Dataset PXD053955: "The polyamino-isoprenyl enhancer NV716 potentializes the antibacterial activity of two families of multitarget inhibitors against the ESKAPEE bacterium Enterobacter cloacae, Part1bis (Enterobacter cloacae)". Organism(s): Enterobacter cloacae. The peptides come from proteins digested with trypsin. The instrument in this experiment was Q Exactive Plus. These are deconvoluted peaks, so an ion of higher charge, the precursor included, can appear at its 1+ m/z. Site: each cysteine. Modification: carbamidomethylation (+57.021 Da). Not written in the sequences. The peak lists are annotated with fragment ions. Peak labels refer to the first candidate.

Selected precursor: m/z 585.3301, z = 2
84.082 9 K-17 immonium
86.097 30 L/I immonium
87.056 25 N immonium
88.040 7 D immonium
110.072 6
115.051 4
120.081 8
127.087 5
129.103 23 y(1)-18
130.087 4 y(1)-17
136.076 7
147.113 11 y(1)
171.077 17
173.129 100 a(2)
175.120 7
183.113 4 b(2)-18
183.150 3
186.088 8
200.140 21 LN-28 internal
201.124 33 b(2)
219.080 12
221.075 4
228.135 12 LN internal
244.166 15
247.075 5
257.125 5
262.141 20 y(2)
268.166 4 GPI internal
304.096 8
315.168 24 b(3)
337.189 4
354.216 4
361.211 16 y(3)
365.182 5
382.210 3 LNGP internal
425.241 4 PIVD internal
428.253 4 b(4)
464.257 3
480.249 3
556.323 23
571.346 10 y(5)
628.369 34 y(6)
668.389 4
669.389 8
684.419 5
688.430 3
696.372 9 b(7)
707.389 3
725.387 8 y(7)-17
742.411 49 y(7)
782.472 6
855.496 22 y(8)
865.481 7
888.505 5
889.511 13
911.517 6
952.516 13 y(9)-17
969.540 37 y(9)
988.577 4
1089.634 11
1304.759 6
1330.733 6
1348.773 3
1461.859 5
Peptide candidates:
#1 SLNLNGPIVDK (prob. 99%)
Modifications: none
Chemical formula: C51H88N14O17
Calculated mass: 1168.6452 Da
Explained intensity: 68%
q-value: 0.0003
Observed mass: 1168.646 Da